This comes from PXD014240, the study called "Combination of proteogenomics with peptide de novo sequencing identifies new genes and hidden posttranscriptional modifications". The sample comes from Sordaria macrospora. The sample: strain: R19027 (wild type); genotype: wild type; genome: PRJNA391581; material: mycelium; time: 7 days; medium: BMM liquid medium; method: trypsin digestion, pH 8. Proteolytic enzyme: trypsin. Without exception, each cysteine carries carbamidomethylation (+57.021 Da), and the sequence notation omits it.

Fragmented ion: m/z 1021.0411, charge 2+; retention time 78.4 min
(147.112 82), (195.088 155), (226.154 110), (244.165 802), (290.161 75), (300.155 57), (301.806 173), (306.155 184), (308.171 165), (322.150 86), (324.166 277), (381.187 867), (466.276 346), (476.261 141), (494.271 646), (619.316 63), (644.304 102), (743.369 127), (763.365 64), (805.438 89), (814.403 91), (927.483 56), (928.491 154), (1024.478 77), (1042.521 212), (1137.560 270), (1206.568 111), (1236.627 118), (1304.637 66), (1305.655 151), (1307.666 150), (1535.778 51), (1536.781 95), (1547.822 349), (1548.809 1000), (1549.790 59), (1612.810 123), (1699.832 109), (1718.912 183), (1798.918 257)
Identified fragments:
y1 147.112
y2 244.165
y7 805.438
y14 1547.822
b3 324.166
b4 381.187
b5 494.271
b8 763.365
b10 1024.478
b11 1137.560
b12 1236.627
b13 1307.666
b15 1535.778
y2-18 226.154
b3-18 306.155
b5-18 476.261
a5 466.276
internal HG 195.088
internal ALD 300.155
internal HGL 308.171
internal PGDFNL 644.304
Best hit: SVHGLPGDFNLVALDYVPK
Probability correct: 99%
Modifications: none; Molecular formula: C95H145N23O27; Explained intensity: 62%; Cleavages seen: 11 of 18; Source protein: Pyruvate decarboxylase (SMACR_03488, A0A8S8ZJ11); Residues: 30-48; Organism: Sordaria macrospora; Order taken from the database: S1-H3, P6-D8, F9-N10, L14-D15, Y16-V17